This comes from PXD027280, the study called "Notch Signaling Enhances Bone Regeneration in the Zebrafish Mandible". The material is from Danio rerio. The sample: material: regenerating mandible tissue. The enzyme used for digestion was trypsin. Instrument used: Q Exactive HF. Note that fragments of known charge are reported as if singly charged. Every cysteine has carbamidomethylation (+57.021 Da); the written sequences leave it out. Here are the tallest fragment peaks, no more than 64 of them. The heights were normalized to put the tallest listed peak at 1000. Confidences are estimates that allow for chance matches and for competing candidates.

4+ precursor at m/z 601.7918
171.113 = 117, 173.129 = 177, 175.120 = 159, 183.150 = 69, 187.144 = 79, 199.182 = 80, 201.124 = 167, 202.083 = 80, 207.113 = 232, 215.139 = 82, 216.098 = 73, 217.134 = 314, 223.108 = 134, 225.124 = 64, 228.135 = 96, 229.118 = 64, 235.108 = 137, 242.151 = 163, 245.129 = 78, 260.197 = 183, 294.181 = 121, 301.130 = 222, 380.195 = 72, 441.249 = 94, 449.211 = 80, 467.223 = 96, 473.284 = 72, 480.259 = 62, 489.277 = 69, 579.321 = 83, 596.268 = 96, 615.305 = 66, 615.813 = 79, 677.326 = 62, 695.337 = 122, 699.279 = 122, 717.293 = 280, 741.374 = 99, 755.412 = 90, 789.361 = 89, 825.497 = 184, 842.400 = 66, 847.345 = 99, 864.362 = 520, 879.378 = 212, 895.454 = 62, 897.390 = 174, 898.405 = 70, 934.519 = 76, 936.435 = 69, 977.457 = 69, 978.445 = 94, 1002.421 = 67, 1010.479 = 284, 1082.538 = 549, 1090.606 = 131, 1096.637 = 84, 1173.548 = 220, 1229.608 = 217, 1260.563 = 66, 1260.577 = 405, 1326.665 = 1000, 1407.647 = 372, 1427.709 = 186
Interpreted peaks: {"294.181": "y2", "441.249": "y3", "741.374": "y5", "1082.538": "y9", "1229.608": "y10", "615.305": "y10^2+", "1326.665": "y11", "1427.709": "y12", "301.130": "b2", "717.293": "b6", "864.362": "b7", "977.457": "b8", "699.279": "b6-18", "847.345": "b7-17"}
First choice: YHTNSNFLTPFGGNLYHFFK (99%)
Elemental formula: C116H154N28O29
Monoisotopic mass: 2403.1437 Da
Precursor error: -2.3 ppm
Explained intensity: 37%
Bonds covered: 10 of 19
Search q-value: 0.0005
Protein match: Intelectin-1 isoform X1 (itln1, A0AC58JFF1)
Location: 172-191
Taxon: Danio rerio